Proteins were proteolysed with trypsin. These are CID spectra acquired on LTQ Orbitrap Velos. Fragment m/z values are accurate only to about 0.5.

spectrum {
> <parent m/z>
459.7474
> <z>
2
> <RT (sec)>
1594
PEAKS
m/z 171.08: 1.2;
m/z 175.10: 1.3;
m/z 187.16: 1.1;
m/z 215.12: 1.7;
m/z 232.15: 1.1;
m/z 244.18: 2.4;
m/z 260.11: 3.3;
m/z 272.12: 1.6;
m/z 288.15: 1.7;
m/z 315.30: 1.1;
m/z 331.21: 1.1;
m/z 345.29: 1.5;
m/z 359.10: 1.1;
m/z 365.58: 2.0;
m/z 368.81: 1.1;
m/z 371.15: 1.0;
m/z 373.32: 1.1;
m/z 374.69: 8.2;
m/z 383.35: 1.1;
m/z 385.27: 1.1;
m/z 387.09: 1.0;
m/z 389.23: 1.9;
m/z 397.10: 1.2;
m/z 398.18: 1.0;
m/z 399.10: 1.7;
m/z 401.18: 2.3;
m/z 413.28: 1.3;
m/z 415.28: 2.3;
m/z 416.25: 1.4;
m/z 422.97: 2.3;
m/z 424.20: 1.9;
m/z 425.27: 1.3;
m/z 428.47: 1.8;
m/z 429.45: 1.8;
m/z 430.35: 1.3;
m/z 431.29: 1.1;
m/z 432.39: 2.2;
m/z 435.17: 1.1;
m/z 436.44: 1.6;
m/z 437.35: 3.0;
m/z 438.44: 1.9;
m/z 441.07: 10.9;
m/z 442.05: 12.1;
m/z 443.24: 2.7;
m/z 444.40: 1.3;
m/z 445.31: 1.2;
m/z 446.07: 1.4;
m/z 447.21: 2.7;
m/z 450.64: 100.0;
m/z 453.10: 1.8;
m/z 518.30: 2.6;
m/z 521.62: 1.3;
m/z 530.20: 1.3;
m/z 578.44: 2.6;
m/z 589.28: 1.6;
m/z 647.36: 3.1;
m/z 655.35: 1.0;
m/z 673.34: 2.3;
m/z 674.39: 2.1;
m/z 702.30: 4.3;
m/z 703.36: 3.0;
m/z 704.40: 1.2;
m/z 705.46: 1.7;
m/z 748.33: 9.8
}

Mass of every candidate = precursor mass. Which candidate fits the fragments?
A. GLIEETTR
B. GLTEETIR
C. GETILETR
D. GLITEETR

Best fit: B
Count of matched b and y ions: 6 for A, 13 for B, 7 for C and 6 for D.

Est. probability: 0.99
Assigned peaks: 518.30: y4; 647.36: y5; 748.33: y6; 374.69: y6^2; 401.18: b4; 244.18: a3; 450.64: precursor-H2O^2